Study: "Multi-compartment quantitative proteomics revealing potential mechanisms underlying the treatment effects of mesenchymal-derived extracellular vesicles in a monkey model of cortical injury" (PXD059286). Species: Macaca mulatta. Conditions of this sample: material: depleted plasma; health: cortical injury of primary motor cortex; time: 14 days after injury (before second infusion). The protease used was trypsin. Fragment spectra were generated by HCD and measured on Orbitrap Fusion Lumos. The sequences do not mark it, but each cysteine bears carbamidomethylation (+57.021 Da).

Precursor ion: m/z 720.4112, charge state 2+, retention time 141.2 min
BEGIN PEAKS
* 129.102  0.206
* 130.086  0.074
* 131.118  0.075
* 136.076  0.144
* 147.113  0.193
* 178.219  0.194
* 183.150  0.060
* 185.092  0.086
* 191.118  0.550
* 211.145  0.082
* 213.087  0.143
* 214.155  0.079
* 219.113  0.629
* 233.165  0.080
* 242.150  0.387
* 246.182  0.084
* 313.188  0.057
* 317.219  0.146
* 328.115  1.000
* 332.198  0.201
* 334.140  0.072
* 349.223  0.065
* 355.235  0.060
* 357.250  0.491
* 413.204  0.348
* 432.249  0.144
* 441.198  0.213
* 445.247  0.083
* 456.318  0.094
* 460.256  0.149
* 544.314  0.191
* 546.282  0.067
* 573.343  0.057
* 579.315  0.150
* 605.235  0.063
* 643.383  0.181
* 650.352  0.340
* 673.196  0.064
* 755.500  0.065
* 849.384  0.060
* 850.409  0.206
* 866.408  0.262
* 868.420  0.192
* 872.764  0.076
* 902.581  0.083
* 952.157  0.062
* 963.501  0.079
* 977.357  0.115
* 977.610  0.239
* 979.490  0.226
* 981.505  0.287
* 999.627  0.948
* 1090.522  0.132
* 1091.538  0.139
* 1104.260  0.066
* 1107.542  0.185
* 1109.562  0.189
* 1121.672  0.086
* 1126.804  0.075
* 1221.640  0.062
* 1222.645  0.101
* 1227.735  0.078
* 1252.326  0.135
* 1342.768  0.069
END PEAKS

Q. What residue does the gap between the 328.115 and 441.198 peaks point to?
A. A gap of 113.083 fits leucine or isoleucine (L/I), residue mass 113.084.

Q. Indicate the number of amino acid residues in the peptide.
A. The peptide is 13 residues long.

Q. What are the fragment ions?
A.
147.113	y(1) +K
357.250	y(3) +PL
456.318	y(4) +V
755.500	y(7) +SIV
902.581	y(8) +F
999.627	y(9) +P
1227.735	y(11) +DL
1342.768	y(12) +D
213.087	b(2) +PD
328.115	b(3) +D
441.198	b(4) +L
129.102	y(1)-H2O
130.086	y(1)-NH3
185.092	a(2)
413.204	a(4)
445.247	int. LPFS
544.314	int. PFSIV
643.383	int. PFSIVV

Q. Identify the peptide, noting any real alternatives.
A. PDDLPFSIVVPLK, 99%

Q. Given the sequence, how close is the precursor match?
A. Using the theoretical m/z of 720.4109, one obtains an error of +0.5 ppm.

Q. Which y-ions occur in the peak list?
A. y1, y3, y4, y7, y8, y9, y11 and y12.

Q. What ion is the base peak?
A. m/z 328.115 is b(3): the first 3 residues (PDD), charge 1+.

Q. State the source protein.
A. Beta-2-glycoprotein 1 (APOH, F6UM69), residues 53 to 65 (shared; other genes: 1).